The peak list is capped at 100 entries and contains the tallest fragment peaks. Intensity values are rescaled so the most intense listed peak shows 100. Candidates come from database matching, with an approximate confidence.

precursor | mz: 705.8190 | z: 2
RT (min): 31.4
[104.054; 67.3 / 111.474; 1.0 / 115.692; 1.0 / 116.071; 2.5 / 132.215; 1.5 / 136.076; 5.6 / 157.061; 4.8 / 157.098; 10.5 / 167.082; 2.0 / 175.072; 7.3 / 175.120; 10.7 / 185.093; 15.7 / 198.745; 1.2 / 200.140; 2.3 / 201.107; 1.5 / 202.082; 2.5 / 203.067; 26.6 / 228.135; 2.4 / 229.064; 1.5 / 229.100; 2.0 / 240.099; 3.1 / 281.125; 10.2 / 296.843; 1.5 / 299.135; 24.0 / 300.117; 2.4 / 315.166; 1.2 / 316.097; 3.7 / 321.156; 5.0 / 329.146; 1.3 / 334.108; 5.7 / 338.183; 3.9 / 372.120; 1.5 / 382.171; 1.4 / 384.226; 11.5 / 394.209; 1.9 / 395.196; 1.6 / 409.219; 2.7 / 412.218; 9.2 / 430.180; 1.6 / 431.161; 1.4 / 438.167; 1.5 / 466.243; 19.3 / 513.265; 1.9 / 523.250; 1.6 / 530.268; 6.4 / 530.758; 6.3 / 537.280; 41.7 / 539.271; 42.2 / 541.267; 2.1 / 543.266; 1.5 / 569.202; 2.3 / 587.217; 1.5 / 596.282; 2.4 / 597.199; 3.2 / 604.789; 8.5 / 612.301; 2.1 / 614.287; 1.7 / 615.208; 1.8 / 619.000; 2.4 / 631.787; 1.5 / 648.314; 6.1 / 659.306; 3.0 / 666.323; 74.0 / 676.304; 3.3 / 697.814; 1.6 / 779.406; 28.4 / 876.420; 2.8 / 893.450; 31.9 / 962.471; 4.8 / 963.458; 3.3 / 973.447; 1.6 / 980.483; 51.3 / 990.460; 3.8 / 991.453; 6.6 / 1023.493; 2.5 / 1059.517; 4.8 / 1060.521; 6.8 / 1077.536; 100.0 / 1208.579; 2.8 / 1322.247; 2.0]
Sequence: SDMPSNIEAGAYR [confident, 99%]
Formula: C58H91N17O22S; Precursor error: -0.8 ppm; Bonds covered: 11 of 12; From protein: 60S ribosomal protein L13 (FUG_LOCUS832, A0A2H3FQL3); Species: Gibberella zeae
Fragment annotation: 104.054 (imm(M)), 136.076 (imm(Y)), 157.098 (int. PS-CO), 167.082 (int. PS-H2O), 175.072 (a2), 175.120 (y1), 185.093 (int. PS), 200.140 (int. NI-CO), 201.107 (int. MP-CO), 202.082 (int. SN), 203.067 (b2), 228.135 (int. NI), 229.100 (int. MP), 281.125 (int. PSN-H2O), 299.135 (int. PSN), 315.166 (int. SNI), 316.097 (b3-H2O), 321.156 (y2-NH3), 329.146 (int. EAGA), 334.108 (b3), 338.183 (y2), 409.219 (y3), 412.218 (int. PSNI), 430.180 (int. MPSN), 431.161 (b4), 466.243 (y4), 530.268 (y10-H2O(2+)), 530.758 (y10-NH3(2+)), 537.280 (y5), 539.271 (y10(2+)), 541.267 (int. PSNIE), 596.282 (y11-NH3(2+)), 604.789 (y11(2+)), 612.301 (int. PSNIEA), 615.208 (b6-NH3), 648.314 (y6-H2O), 666.323 (y6), 779.406 (y7), 876.420 (y8-NH3), 893.450 (y8), 962.471 (y9-H2O), 963.458 (y9-NH3), 980.483 (y9), 1059.517 (y10-H2O), 1077.536 (y10), 1208.579 (y11)

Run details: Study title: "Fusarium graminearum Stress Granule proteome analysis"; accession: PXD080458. Material from Fusarium graminearum was analysed. Stress granule-enriched fraction separated by SDS-PAGE; bands excised and trypsin digested; EASY-nLC-1000 with PepMap C18, 90 min gradient; Q Exactive, positive mode, data-dependent top-10 HCD. Conditions of this sample: extract: stress granule-enriched fraction. Protease used: trypsin. Spectrometer: Q Exactive.